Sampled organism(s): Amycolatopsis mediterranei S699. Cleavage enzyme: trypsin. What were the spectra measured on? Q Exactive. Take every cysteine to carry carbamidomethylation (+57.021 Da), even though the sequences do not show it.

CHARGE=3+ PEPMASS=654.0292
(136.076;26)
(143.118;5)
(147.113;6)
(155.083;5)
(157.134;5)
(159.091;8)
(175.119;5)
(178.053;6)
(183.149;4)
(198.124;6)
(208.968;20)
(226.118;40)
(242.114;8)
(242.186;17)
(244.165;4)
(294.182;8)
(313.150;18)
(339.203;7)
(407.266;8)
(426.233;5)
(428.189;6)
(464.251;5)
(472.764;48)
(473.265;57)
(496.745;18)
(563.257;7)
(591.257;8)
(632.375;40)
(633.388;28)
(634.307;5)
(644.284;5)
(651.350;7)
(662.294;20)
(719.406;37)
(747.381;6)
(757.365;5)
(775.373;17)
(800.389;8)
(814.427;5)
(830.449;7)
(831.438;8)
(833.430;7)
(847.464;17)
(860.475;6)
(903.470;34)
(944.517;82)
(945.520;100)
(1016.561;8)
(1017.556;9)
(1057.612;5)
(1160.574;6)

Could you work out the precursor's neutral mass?
1959.066 Da, calculated as (m/z − 1.00728) × 3.

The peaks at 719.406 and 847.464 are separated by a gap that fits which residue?
The spacing comes out at 128.058. That corresponds to glutamine (Q), residue mass 128.059.

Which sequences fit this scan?
1) LKPGSWYALPQSPQLFK, 0.99

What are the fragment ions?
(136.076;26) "imm(Y)"
(143.118;5) "unassigned"
(147.113;6) "y1"
(155.083;5) "int PG"
(157.134;5) "unassigned"
(159.091;8) "imm(W)"
(175.119;5) "unassigned"
(178.053;6) "unassigned"
(183.149;4) "unassigned"
(198.124;6) "int PQ-CO"
(208.968;20) "unassigned"
(226.118;40) "int PQ"
(242.114;8) "int PGS"
(242.186;17) "b2"
(244.165;4) "unassigned"
(294.182;8) "y2"
(313.150;18) "int PQS"
(339.203;7) "int LPQ"
(407.266;8) "y3"
(426.233;5) "int LPQS"
(428.189;6) "unassigned"
(464.251;5) "y8-NH3++"
(472.764;48) "y8++"
(473.265;57) "y8++ iso1"
(496.745;18) "unassigned"
(563.257;7) "unassigned"
(591.257;8) "int PGSWY"
(632.375;40) "y5"
(633.388;28) "unassigned"
(634.307;5) "unassigned"
(644.284;5) "unassigned"
(651.350;7) "b6-H2O"
(662.294;20) "int PGSWYA"
(719.406;37) "y6"
(747.381;6) "unassigned"
(757.365;5) "unassigned"
(775.373;17) "unassigned"
(800.389;8) "unassigned"
(814.427;5) "b7-H2O"
(830.449;7) "y7-NH3"
(831.438;8) "unassigned"
(833.430;7) "unassigned"
(847.464;17) "y7"
(860.475;6) "unassigned"
(903.470;34) "b8"
(944.517;82) "y8"
(945.520;100) "unassigned"
(1016.561;8) "b9"
(1017.556;9) "b9 iso1"
(1057.612;5) "y9"
(1160.574;6) "unassigned"

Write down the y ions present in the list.
y1, y2, y3, y5, y6, y7, y8 and y9.

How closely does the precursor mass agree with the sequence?
That is an error of +2.0 ppm, since the calculated m/z is 654.0279.

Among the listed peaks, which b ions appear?
b2, b8 and b9.